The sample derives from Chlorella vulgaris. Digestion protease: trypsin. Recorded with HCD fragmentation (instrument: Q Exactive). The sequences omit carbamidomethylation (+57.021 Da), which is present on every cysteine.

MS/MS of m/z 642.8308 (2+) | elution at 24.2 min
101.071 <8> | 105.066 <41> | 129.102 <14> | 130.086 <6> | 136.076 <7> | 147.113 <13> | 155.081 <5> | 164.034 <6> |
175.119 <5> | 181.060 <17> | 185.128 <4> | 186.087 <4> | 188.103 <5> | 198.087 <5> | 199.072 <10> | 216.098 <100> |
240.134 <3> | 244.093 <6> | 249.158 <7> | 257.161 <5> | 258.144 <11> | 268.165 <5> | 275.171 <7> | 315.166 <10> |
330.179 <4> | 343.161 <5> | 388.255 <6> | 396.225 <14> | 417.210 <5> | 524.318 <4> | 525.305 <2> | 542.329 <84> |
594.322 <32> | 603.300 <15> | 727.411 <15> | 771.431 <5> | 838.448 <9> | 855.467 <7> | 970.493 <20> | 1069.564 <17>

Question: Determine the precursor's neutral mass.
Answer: 1283.647 Da [(m/z − 1.00728) × 2].

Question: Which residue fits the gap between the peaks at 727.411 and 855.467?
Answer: The step is 128.056; glutamine (Q) has residue mass 128.059 and matches it.

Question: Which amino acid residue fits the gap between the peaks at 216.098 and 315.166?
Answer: A difference of 99.068 is observed; it matches valine (V), residue mass 99.068.

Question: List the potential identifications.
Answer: SQVDQGQPGLQK, high, 99%

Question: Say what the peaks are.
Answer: 147.113: y1 | 275.171: y2 | 388.255: y3 | 542.329: y5 | 727.411: y7 | 855.467: y8 | 970.493: y9 | 1069.564: y10 | 216.098: b2 | 315.166: b3 | 129.102: y1-H2O | 130.086: y1-NH3 | 257.161: y2-H2O | 258.144: y2-NH3 | 525.305: y5-NH3 | 838.448: y8-NH3 | 198.087: b2-H2O | 199.072: b2-NH3 | 188.103: a2 | 155.081: internal-PG | 186.087: internal-QG | 244.093: internal-DQ | 268.165: internal-PGL | 343.161: internal-QVD | 396.225: internal-QPGL | 101.071: immonium Q

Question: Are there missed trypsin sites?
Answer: No site was missed.

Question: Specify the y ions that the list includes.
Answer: y1, y2, y3, y5, y7, y8, y9 and y10.